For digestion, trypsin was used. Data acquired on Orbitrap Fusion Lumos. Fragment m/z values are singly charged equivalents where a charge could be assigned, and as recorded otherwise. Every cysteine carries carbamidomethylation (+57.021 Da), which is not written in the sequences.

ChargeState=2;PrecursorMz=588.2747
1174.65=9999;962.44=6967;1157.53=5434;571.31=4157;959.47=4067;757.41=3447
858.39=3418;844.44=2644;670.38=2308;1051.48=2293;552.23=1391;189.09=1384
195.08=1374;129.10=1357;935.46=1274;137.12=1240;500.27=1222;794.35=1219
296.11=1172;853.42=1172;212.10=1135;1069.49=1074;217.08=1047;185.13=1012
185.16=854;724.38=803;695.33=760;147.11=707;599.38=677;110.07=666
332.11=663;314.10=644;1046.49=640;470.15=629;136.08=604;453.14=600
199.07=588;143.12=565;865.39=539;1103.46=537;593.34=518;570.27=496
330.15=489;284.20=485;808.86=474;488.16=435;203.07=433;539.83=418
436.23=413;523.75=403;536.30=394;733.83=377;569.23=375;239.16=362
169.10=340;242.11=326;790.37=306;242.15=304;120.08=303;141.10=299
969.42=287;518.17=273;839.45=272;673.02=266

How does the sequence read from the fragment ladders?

A neutral mass of 1174.535 Da follows from the precursor at m/z 588.2747 with charge 2+.

Reading from the C-terminal end, the y series starts at water plus a proton (19.018):
y1 185.13: +166.11 = R(+10.01)
y2 284.20: +99.07 = V
y4 500.27: +216.07 = maybe D + T, or E + S; order not shown
y5 571.31: +71.04 = A
y6 670.38: +99.07 = V
y7 757.41: +87.03 = S
y8 844.44: +87.03 = S
y9 959.47: +115.03 = D
What remains between the final y ion and the whole peptide (MH+)? 216.07 = maybe D + T, or E + S; order not shown

b series read N-terminus first; origin at a proton (1.007):
b2 217.08: +216.07 = maybe D + T, or E + S; order not shown
b3 332.11: +115.03 = D

From these steps alone: <216.07>DSSVA<216.07>VR(+10).

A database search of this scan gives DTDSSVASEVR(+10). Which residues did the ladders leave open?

- DT: calculated 216.075, observed 216.07
- SE: calculated 216.075, observed 216.07
The whole peptide comes to 1174.534 Da, against 1174.535 measured.

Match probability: 99%
Peak labels:
185.13: y_1
189.09: a_2
199.07: b_2-18
217.08: b_2
284.20: y_2
314.10: b_3-18
332.11: b_3
488.16: b_5-18
500.27: y_4
571.31: y_5
670.38: y_6
757.41: y_7
844.44: y_8
959.47: y_9